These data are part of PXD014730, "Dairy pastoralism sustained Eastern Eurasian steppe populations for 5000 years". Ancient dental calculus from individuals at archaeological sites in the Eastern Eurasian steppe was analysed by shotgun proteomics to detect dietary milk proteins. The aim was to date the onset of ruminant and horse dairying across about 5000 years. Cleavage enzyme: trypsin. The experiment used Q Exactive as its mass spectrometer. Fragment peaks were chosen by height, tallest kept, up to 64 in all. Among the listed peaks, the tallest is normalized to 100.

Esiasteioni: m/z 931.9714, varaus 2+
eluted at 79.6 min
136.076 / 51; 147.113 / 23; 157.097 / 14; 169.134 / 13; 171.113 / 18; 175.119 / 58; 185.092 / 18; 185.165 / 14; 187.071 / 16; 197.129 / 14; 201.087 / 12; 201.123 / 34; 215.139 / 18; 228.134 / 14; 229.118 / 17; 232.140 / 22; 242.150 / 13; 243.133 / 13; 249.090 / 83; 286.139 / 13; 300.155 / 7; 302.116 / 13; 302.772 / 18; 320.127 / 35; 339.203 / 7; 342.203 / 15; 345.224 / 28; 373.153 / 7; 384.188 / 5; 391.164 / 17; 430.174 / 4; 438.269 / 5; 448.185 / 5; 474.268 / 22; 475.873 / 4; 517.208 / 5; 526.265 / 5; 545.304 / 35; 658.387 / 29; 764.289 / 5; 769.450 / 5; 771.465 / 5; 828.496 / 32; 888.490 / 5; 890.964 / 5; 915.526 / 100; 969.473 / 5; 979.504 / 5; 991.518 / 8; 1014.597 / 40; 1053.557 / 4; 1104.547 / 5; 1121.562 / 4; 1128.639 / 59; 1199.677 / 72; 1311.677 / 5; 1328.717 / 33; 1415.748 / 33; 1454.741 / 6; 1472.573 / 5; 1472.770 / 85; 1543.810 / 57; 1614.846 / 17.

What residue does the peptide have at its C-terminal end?
That is arginine (R).

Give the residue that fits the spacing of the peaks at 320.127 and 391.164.
A difference of 71.037 is observed; it matches alanine (A), residue mass 71.037.

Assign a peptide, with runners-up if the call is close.
M[Oxidation]TAAGSEANVAGLLSELGR (99%)

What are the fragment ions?
915.526 = y9; 1472.770 = y15; 249.090 = b2; 1199.677 = y12; 1128.639 = y11; 175.119 = y1; 1543.810 = y16; 1014.597 = y10; 320.127 = b3; 201.123 = int. LS; 1328.717 = y13; 1415.748 = y14; 345.224 = y3; 474.268 = y4; 232.140 = y2; 185.092 = b2-CH4SO; 171.113 = int. VA; 215.139 = int. EL-CO; 1614.846 = y17; 391.164 = b4; 228.134 = int. VAG; 243.133 = int. EL; 242.150 = int. AGL; 302.116 = b3-H2O; 201.087 = int. EA; 373.153 = b4-H2O; 300.155 = int. ELG; 384.188 = b5-CH4SO; 448.185 = b5; 769.450 = y7-H2O; 517.208 = b6-H2O; 430.174 = b5-H2O

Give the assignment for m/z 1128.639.
Peak m/z 1128.639 -> y11: the last 11 residues (NVAGLLSELGR), charge 1+.

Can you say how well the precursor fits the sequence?
Calculated m/z: 931.9675; error: +4.2 ppm.

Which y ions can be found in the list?
y1, y2, y3, y4, y9, y10, y11, y12, y13, y14, y15, y16 and y17.

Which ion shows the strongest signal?
Ion y9 is the peak at m/z 915.526: the last 9 residues (AGLLSELGR), charge 1+.